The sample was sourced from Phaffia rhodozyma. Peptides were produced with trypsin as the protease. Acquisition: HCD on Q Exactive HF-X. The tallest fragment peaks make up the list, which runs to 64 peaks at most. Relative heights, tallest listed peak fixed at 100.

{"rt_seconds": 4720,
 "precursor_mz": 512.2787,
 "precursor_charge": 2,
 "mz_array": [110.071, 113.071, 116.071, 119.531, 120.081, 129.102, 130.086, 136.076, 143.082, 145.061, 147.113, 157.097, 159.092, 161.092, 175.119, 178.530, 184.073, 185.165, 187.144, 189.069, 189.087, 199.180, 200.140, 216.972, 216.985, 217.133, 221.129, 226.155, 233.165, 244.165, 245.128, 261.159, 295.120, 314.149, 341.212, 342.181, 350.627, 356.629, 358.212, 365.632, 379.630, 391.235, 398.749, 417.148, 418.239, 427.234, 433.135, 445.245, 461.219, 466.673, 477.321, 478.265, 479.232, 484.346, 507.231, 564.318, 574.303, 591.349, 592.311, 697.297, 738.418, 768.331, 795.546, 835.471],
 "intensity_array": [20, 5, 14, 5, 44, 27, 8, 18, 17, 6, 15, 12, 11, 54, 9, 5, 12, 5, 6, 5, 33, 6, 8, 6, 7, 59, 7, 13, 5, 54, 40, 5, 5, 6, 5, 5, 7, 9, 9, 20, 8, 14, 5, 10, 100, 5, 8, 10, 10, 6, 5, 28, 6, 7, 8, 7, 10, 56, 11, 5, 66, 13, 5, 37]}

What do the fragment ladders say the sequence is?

Precursor (2+) at m/z 512.2787: neutral mass 1022.543 Da.

y series, C-terminal end first, starting from the mass of water plus a proton (19.018):
y1 147.113: +128.095 = K
y2 244.165: +97.052 = P
y3 391.235: +147.070 = F
y4 478.265: +87.030 = S
y5 591.349: +113.084 = L/I
y6 738.418: +147.069 = F
y7 835.471: +97.053 = P
Last y -> MH+ (whole peptide): 188.08 = a gap that may be G + M, or S + T (this step gives no order)

The steps fix <188.08>PFLSFPK, where a mass stands for residues that they leave open. Read L as L or I.

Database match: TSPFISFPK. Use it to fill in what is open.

The gap of 188.08 is TS, calculated 188.080.
Peptide mass: 1022.544 Da (calculated).

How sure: 99%
Explained peaks: y1 at 147.113; y2 at 244.165; y3 at 391.235; y4 at 478.265; y5 at 591.349; y6 at 738.418; y7 at 835.471; y7++ at 418.239; b2 at 189.087; y1-H2O at 129.102; y1-NH3 at 130.086; y2-H2O at 226.155; a2 at 161.092; PF-CO internal at 217.133; FI-CO internal at 233.165; PF internal at 245.128; FI internal at 261.159; PFI internal at 358.212; SPFI internal at 445.245; PFISF internal at 592.311; Imm-F at 120.081